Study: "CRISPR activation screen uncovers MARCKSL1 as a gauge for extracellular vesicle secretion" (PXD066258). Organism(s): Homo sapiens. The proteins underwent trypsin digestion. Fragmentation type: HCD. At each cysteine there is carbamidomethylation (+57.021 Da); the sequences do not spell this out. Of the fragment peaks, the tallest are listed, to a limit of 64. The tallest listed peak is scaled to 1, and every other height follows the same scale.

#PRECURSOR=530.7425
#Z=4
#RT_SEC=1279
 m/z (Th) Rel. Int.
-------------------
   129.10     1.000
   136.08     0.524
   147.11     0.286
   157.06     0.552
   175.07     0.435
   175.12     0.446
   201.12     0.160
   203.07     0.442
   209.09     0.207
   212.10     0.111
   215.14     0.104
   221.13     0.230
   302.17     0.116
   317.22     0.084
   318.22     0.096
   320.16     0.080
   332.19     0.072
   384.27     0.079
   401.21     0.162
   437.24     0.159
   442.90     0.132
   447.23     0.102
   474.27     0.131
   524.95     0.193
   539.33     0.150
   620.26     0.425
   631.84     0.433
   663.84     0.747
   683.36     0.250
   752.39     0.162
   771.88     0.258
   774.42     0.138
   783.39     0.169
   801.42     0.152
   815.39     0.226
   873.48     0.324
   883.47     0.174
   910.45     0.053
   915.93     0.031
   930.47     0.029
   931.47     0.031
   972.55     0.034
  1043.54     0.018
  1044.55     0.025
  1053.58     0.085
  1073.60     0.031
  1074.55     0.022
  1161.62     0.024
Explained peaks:
y1 175.12
y5 2+ 302.17
y11 2+ 663.84
y11 3+ 442.90
y13 2+ 771.88
y14 2+ 815.39
y17 2+ 915.93
b2 203.07
y5-CH4SO 539.33
y11-CH4SO 2+ 631.84
y14-CH4SO 2+ 783.39
a2 175.07
Rank 1: SDSGGSSSEPFDRHAPAM[+15.9949]LR [fairly confident, 90%]
Chemical formula: C86H134N28O33S | Calculated monoisotopic mass: 2118.9389 Da | Mass error: +0.9 ppm | Bond coverage: 7 of 19 | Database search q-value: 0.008 | Source protein: Protein PRRC2A (PRRC2A, P48634) | Taxon: Homo sapiens | Observed mass: 2118.941 Da | Order taken from the database: S1-D2, G4-S6, S8-E9, P10-A15, P16-L19